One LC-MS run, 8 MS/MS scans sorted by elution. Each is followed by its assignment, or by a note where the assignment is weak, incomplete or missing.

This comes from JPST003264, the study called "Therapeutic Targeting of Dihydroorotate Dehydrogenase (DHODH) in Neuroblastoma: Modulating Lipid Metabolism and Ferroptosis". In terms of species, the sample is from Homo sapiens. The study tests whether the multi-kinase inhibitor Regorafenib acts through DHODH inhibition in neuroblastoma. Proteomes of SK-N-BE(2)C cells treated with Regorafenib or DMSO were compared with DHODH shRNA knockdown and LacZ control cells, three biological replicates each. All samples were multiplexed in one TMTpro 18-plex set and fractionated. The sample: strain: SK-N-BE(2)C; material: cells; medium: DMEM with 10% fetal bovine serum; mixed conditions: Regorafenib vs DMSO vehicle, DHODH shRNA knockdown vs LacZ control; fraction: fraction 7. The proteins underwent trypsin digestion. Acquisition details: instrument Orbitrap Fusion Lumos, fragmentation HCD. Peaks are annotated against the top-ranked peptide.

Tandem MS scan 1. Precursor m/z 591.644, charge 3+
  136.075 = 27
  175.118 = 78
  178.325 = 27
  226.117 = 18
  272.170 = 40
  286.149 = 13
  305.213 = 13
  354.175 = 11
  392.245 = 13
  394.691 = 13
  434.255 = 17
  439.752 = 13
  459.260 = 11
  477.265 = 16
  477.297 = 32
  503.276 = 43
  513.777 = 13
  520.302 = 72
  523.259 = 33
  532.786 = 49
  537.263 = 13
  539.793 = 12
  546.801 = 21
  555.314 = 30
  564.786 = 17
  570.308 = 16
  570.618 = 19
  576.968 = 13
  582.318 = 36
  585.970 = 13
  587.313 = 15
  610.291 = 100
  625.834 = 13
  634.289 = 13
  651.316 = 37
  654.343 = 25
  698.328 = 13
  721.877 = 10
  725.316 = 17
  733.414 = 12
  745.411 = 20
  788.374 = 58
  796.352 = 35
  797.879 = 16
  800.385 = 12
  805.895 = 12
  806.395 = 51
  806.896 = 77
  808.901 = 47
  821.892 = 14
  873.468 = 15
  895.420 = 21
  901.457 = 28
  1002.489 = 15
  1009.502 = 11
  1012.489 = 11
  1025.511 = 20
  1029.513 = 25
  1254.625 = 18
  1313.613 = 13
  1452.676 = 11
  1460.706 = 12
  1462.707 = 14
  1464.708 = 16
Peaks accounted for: {"136.075": "imm. Y", "175.118": "y1", "286.149": "y2-NH3", "305.213": "cleaved tag", "439.752": "b5^2", "523.259": "y4", "582.318": "b8^2", "585.970": "p-NH3^3", "610.291": "y5", "625.834": "b9^2", "654.343": "b10^2", "725.316": "y6", "733.414": "b4-NH3", "796.352": "y7", "895.420": "y8"}
Candidates, best first:
1. [+304.2071]-RSTTQVADSGYQR | 99%
PTMs: a TMTpro tag on the N-terminus
Calculated mass: 1771.9138 Da

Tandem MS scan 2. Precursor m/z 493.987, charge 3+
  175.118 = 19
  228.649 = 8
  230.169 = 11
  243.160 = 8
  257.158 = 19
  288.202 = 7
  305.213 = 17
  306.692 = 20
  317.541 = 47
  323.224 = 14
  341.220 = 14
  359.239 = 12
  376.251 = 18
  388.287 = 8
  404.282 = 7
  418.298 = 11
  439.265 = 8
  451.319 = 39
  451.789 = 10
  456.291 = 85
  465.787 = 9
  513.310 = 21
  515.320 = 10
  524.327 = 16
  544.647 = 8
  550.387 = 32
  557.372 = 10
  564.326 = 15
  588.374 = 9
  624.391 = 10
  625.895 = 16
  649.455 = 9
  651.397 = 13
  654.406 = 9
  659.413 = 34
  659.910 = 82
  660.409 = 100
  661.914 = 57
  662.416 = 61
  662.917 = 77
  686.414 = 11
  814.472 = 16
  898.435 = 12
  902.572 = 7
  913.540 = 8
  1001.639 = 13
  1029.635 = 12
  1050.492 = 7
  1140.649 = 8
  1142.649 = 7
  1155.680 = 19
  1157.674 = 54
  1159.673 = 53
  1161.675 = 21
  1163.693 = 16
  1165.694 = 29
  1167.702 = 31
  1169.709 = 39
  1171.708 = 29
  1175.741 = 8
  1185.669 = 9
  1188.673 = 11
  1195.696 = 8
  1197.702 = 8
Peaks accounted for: {"305.213": "cleaved tag", "418.298": "b1", "451.319": "y1", "465.787": "b5^2", "515.320": "b6^2", "550.387": "y2", "557.372": "b2-NH3", "649.455": "y3", "686.414": "b3-NH3", "814.472": "b4-NH3", "913.540": "b5-NH3", "1001.639": "a6", "1029.635": "b6"}
Candidates, best first:
1. [+304.2071]-LREQVVK[+304.2071] | 90%
PTMs: a TMTpro tag on the N-terminus and a TMTpro tag on K7
Calculated mass: 1478.9430 Da

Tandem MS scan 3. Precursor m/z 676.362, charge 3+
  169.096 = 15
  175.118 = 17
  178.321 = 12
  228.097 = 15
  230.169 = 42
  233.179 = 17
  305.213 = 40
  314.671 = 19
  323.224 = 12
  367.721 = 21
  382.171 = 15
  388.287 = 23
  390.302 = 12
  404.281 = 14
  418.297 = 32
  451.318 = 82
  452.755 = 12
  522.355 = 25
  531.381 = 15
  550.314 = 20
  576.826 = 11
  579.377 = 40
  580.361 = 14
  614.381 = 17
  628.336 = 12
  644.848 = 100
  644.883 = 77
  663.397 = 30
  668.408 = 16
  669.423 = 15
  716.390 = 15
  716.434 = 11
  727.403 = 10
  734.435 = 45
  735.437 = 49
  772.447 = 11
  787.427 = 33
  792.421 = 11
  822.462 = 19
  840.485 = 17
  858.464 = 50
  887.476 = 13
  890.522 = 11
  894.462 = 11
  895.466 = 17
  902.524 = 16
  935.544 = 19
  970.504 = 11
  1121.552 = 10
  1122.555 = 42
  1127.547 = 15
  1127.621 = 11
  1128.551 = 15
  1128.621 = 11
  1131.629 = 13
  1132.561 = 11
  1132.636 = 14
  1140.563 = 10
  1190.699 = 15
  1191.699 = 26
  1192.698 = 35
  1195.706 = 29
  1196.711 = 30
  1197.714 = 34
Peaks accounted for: {"305.213": "cleaved tag", "404.281": "b1", "451.318": "y1", "522.355": "y2", "579.377": "y3", "614.381": "b3-H2O", "716.434": "y4", "792.421": "b4"}
Candidates, best first:
1. [+304.2071]-VVEC[+57.0215]VM[+15.9949]LC[+57.0215]HGAK[+304.2071] | 90%
PTMs: a TMTpro tag on the N-terminus, carbamidomethylation on C4, oxidation on M6, carbamidomethylation on C8 and a TMTpro tag on K12
Calculated mass: 2026.0659 Da
Probably co-isolated: [+304.2071]-YTFAAHM[+15.9949]DGTYK[+304.2071] (3+, m/z 677.01): b3 716.390, y4 772.447, b4 787.427, b5 858.464, y5 887.476

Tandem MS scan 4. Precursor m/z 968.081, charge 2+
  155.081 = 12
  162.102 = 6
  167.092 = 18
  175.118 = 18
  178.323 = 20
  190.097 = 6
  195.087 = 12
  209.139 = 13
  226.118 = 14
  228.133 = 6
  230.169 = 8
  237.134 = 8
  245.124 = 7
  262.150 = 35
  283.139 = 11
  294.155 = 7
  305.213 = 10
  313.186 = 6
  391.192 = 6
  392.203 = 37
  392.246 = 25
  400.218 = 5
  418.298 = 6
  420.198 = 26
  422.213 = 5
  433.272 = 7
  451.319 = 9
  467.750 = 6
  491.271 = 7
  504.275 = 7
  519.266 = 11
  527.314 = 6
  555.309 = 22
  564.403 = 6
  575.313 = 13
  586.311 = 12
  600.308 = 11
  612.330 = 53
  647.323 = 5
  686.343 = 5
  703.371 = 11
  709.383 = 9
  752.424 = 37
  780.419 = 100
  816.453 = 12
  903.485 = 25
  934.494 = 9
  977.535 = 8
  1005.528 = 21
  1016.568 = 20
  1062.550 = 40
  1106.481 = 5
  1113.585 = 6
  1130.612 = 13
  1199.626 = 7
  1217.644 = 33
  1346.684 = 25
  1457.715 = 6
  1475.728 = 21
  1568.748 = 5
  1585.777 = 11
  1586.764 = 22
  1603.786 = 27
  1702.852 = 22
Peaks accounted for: {"305.213": "cleaved tag", "433.272": "b1", "451.319": "y1", "564.403": "y2", "903.485": "b5", "1016.568": "b6"}
Candidates, best first:
1. [+304.2071]-QVENQLQVQLK[+304.2071] | 90%
PTMs: a TMTpro tag on the N-terminus and a TMTpro tag on K11
Calculated mass: 1934.1446 Da
Probably co-isolated: [+304.2071]-SYGPAPGAGHVQEESNLSLQALESR (3+, m/z 967.83): y1 175.118, y2 262.150, y3 391.192, y4 504.275, b2 555.309, y5 575.313, b3 612.330, y6 703.371, b4 709.383, b5 780.419, y7 816.453, b7 934.494, b8 1005.528, b9 1062.550, y10 1130.612, y11 1217.644, y12 1346.684, y13 1475.728, y14 1603.786, y15 1702.852

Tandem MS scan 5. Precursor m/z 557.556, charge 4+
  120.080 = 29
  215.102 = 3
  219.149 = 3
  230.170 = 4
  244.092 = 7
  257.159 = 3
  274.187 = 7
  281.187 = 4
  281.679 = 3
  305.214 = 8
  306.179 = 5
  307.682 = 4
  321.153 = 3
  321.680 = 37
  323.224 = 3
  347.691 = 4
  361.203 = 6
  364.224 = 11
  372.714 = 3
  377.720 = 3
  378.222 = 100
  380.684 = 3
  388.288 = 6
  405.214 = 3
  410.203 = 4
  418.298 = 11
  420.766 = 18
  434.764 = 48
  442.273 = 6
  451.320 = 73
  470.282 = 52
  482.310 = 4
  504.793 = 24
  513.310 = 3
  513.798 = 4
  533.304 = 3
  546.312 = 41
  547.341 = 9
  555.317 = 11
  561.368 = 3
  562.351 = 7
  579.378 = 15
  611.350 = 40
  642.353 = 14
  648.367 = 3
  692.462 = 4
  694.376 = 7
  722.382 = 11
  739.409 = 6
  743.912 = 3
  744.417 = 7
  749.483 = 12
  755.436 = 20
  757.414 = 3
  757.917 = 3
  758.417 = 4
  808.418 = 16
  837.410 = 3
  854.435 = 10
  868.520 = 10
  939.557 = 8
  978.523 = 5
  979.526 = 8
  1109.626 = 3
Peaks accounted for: {"120.080": "imm. F", "215.102": "internal VD", "244.092": "internal DQ", "257.159": "b2^2", "305.214": "cleaved tag", "306.179": "y2^2", "321.680": "b3^2", "378.222": "b4^2", "434.764": "b5^2", "442.273": "b1", "451.320": "y1", "470.282": "b6^2", "504.793": "b7-H2O^2", "513.310": "b2", "513.798": "b7^2", "555.317": "b8-H2O^2", "611.350": "y2", "642.353": "b3", "722.382": "y3-NH3", "739.409": "y3", "755.436": "b4", "837.410": "y4-NH3", "854.435": "y4", "868.520": "b5", "939.557": "b6", "1109.626": "b8-H2O"}
Candidates, best first:
1. [+304.2071]-HAELIASTFVDQC[+57.0215]K[+304.2071] | 99%
PTMs: a TMTpro tag on the N-terminus, carbamidomethylation on C13 and a TMTpro tag on K14
Calculated mass: 2226.1964 Da

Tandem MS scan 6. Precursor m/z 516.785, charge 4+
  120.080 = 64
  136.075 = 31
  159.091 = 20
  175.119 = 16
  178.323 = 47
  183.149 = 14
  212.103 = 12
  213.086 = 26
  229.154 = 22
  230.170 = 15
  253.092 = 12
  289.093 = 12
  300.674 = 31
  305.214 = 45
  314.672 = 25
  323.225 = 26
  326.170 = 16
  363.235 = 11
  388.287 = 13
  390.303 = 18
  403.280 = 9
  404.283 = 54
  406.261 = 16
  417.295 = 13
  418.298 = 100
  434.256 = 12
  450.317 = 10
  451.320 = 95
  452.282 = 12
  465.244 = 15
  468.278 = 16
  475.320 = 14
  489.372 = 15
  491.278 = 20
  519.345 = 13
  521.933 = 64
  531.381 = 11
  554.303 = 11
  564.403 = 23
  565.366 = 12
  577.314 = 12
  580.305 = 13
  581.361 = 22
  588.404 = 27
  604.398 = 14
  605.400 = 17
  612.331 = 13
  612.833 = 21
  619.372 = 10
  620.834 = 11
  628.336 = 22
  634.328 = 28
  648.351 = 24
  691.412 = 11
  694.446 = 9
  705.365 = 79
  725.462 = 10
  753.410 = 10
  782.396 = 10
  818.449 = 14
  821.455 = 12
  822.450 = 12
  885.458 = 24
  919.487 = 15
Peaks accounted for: {"175.119": "y1", "305.214": "cleaved tag", "314.672": "b3^2", "406.261": "a1", "434.256": "b1", "491.278": "b2", "554.303": "y4", "628.336": "b3", "885.458": "y7"}
Candidates, best first:
1. [+304.2071]-EGHLPDLLSMIHIER | 70%
2. [+304.2071]-IYIGESSQRC[+57.0215]NK[+304.2071] picked at isotope +1 | 10%
3. other | 20%

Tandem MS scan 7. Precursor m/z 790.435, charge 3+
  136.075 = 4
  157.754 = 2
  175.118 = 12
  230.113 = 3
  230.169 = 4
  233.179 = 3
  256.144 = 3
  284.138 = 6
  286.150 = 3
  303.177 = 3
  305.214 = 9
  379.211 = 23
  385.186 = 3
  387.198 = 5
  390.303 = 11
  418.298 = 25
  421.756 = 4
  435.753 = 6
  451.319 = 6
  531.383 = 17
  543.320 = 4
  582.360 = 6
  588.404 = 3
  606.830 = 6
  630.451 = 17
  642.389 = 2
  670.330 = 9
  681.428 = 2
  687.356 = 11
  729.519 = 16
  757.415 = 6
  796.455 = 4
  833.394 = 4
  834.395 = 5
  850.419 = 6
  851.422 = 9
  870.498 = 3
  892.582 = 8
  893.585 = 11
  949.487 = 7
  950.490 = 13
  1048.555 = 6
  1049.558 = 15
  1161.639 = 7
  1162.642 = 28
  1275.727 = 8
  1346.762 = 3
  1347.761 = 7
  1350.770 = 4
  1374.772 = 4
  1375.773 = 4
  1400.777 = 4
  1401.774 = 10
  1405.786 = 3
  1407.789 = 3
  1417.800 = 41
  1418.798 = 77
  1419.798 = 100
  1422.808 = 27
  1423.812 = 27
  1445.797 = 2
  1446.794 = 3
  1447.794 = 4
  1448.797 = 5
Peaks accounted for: {"305.214": "cleaved tag", "379.211": "b4^2", "435.753": "b5^2", "451.319": "y1", "543.320": "b2", "582.360": "y2", "606.830": "b8^2", "642.389": "b3", "681.428": "y3", "757.415": "b4", "796.455": "y4", "870.498": "b5"}
Candidates, best first:
1. [+304.2071]-THVDILNDFTLDVMK[+304.2071] | 90%
PTMs: a TMTpro tag on the N-terminus and a TMTpro tag on K15
Calculated mass: 2368.2958 Da
Probably co-isolated: [+304.2071]-LLVVYPWTQR (2+, m/z 789.97): y1 175.118, y2 303.177, b2 531.383, b3 630.451, y5 687.356, b4 729.519, y6 850.419, b5 892.582, y7 949.487, y8 1048.555, y9 1161.639

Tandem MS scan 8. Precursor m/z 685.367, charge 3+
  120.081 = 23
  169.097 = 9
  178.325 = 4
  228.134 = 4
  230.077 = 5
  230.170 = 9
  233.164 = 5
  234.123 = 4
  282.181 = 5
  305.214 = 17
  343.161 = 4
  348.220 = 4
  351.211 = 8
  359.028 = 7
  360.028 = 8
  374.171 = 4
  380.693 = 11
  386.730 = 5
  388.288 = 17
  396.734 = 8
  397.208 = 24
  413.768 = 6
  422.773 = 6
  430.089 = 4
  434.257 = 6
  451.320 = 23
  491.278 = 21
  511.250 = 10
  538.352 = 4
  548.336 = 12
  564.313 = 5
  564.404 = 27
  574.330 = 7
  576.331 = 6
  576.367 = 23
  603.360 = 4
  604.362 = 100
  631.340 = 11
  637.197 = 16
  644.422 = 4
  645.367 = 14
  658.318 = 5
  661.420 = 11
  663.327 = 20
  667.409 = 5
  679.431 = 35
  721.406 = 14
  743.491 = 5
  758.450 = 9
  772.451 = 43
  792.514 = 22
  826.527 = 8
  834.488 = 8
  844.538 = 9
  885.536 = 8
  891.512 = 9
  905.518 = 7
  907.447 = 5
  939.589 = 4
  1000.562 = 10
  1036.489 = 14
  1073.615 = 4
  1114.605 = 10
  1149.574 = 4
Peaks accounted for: {"120.081": "imm. F", "305.214": "cleaved tag", "574.330": "y5", "645.367": "y6", "663.327": "b3", "758.450": "y7", "905.518": "y8", "907.447": "b5", "1036.489": "b6", "1149.574": "b7"}
Candidates, best first:
1. [+304.2071]-QDDPFELFIAATNIR | 90%
PTMs: a TMTpro tag on the N-terminus
Calculated mass: 2053.0805 Da